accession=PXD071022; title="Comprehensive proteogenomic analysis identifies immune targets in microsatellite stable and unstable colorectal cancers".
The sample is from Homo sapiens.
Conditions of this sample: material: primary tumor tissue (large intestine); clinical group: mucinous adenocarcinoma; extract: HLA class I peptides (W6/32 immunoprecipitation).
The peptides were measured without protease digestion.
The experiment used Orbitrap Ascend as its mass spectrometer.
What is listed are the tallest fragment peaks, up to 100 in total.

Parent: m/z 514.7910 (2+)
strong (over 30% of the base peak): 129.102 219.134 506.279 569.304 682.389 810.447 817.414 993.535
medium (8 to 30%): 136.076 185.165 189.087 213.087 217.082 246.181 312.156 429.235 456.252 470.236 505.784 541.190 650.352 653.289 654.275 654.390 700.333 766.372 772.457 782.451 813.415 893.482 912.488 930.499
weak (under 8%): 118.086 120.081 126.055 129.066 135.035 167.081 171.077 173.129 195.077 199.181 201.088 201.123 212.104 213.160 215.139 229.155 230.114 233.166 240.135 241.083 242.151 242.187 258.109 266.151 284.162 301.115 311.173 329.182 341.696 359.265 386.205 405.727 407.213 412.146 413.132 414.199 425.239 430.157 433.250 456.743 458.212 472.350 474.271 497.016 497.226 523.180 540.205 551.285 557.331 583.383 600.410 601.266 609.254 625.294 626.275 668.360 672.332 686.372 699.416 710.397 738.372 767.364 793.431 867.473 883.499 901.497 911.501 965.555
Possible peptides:
- RPTDVLQTV, 98%
Modifications: none
Molecular formula: C44H77N13O15
Theoretical neutral mass: 1027.5662 Da
Error: +1.2 ppm
Matched intensity: 50%
Cleavages seen: 5 of 8
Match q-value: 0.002
Observed mass: 1027.567 Da
Ion assignments:
y1 118.086
y2 219.134
b4 470.236
b5 569.304
b6 682.389
b6++ 341.696
b7 810.447
b7++ 405.727
b8 911.501
b8++ 456.252
y2-H2O 201.123
y3-H2O 329.182
b8-H2O 893.482
a6 654.390
a7 782.451
a8 883.499
precursor-H2O++ 505.784
precursor-NH3++ 506.279
int VL-CO 185.165
int TD-CO 189.087
int QT-H2O 212.104
int VL 213.160
int TD 217.082
int QT 230.114
int LQ 242.151
int TDVL 429.235
Probable second peptide in the scan: QEGDQILKV [z=2] - y2 246.181, b2 258.109, y3 359.265, b4 430.157, y4 472.350, y5 600.410, y7 772.457, y8 901.497